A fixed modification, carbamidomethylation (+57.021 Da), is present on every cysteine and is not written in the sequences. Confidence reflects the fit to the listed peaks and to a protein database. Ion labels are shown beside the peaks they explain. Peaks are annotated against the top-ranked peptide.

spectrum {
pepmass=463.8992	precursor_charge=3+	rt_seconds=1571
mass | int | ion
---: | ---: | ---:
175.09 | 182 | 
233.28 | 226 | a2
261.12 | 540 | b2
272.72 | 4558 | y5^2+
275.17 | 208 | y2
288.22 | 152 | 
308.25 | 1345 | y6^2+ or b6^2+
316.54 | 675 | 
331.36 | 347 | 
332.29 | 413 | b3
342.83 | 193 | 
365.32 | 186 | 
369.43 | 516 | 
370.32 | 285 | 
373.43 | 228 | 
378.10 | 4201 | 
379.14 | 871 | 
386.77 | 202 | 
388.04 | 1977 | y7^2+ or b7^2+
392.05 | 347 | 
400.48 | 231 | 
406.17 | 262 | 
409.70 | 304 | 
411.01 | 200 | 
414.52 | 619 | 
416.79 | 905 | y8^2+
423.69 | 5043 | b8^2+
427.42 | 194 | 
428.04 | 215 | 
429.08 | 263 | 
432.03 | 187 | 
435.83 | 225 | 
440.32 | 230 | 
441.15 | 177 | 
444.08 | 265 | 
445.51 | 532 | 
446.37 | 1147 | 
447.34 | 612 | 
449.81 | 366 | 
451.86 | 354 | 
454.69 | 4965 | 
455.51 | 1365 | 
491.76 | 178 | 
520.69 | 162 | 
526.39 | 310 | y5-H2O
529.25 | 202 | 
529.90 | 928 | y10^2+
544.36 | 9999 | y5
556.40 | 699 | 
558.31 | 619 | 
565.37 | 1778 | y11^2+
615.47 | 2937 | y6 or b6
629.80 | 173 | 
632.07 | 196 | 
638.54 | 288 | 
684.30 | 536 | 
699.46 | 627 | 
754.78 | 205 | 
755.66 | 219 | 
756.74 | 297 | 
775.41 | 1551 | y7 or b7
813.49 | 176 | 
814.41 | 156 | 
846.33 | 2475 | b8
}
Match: LFAPEGCAPATQK (99%)
Calculated mass: 1388.6758 Da | Cleavages seen: 5 of 12 | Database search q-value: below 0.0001 | Neutral mass: 1388.676 Da | Order not shown by the fragments: L1-F2, P4-E5, G6-A8, P9-T11, Q12-K13

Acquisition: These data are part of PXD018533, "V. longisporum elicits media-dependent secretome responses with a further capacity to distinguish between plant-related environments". Sample organism: Verticillium longisporum. Sample details: strain: Vl43; material: culture supernatant (exoproteome); medium: simulated xylem medium; time: 4 days in test medium after 4 days pre-culture. The digesting enzyme was trypsin. Data were collected with CID fragmentation on LTQ Orbitrap Velos. Fragment tolerance: 0.5 m/z.